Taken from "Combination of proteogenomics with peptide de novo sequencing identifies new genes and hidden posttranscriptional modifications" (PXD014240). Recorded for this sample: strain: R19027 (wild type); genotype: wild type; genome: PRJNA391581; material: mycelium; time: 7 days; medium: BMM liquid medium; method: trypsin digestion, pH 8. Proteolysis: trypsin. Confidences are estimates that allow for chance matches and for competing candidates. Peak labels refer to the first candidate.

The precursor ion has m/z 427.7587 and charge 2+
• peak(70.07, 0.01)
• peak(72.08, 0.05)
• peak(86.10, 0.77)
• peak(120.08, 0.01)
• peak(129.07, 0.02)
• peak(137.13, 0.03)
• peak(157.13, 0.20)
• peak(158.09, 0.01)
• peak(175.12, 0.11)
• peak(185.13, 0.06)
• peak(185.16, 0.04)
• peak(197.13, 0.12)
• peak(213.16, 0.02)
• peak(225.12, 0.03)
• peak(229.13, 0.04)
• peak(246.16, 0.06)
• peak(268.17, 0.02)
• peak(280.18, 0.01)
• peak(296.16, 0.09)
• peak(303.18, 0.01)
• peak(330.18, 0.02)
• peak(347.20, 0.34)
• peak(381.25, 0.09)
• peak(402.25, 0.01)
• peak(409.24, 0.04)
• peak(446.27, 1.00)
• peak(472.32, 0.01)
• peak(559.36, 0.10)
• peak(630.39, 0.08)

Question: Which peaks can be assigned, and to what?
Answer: 175.12 (y1), 246.16 (y2), 347.20 (y3), 446.27 (y4), 559.36 (y5), 280.18 (y5^2), 630.39 (y6), 225.12 (b2), 296.16 (b3), 409.24 (b4), 158.09 (y1-NH3), 229.13 (y2-NH3), 330.18 (y3-NH3), 197.13 (a2), 268.17 (a3), 381.25 (a4), 157.13 (internal-IA-CO), 185.13 (internal-IA), 185.16 (internal-IV-CO), 213.16 (internal-IV), 72.08 (Imm-V), 86.10 (Imm-L/I)

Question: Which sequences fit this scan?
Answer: (pyro)-QIAIVTAR, confident, 99%

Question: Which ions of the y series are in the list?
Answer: y1, y2, y3, y4, y5 and y6.

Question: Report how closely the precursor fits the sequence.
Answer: The mass error is +0.8 ppm, as the calculated m/z is 427.7584.

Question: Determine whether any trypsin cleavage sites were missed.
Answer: No missed sites.

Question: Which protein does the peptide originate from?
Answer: RSC complex subunit Rsc7 (SMACR_02795, A0A8S9A1W3), residues 251 to 258.